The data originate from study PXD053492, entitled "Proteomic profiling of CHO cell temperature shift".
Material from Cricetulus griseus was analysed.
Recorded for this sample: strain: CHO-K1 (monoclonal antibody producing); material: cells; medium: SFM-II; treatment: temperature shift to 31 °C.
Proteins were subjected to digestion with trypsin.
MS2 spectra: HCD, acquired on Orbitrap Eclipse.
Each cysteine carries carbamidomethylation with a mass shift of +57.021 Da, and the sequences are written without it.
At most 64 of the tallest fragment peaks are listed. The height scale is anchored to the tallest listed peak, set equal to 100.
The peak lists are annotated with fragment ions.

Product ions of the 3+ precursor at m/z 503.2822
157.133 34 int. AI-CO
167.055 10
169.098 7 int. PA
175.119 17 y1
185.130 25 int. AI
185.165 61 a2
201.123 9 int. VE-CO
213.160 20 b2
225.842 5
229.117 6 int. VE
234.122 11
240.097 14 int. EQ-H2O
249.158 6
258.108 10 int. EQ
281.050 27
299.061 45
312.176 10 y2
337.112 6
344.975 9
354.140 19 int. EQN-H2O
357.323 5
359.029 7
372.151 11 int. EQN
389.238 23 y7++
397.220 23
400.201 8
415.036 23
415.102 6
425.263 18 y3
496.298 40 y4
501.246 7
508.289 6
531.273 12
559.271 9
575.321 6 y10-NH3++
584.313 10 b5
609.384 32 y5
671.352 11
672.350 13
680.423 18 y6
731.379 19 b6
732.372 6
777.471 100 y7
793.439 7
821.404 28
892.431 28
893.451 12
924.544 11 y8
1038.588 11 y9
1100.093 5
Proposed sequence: LVEQNFPAIAIHR [0.99]
Mods: none
Calculated monoisotopic mass: 1506.8307 Da
Error: -3.9 ppm
Intensity explained: 61%
Bonds covered: 10 of 12
Precursor neutral mass: 1506.825 Da
Cleavage: one end was not made by the enzyme
Residues whose order the peaks leave open: L1-V2, E3-Q4